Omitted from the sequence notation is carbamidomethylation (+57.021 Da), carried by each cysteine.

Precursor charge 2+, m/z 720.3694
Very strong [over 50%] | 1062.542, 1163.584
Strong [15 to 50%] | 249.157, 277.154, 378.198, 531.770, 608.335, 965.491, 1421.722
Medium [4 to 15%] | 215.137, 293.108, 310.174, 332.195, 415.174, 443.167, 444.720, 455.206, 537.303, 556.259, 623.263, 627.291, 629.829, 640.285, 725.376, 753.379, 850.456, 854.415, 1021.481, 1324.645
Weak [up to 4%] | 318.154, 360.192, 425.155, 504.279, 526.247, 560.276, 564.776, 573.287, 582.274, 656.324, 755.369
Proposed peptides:
1. YITPDELANLYK: 0.99
PTMs: none; Elemental formula: C67H102N14O21; Monoisotopic mass: 1438.7344 Da; Precursor mass error: -7.0 ppm; Explained intensity: 74%; Observed mass: 1438.724 Da; Residues the ladder does not order: Y1-I2, E6-L7, N9-L10, Y11-K12
Peaks accounted for: y2 = 310.174 | y4 = 537.303 | y5 = 608.335 | y7 = 850.456 | y8 = 965.491 | y9 = 1062.542 | y9++ = 531.770 | y10 = 1163.584 | b2 = 277.154 | b3 = 378.198 | y10-H2O++ = 573.287 | y11-H2O++ = 629.829 | b3-H2O = 360.192 | a2 = 249.157 | internal IT = 215.137 | internal PDELA = 526.247 | internal PDELAN = 640.285

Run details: Species sampled: Bos taurus. Recorded for this sample: strain: Holstein (donor dams); material: pooled embryos; setting: developed in vivo; time: blastocyst. The protein sample was treated with trypsin for digestion. These spectra were measured on timsTOF Pro.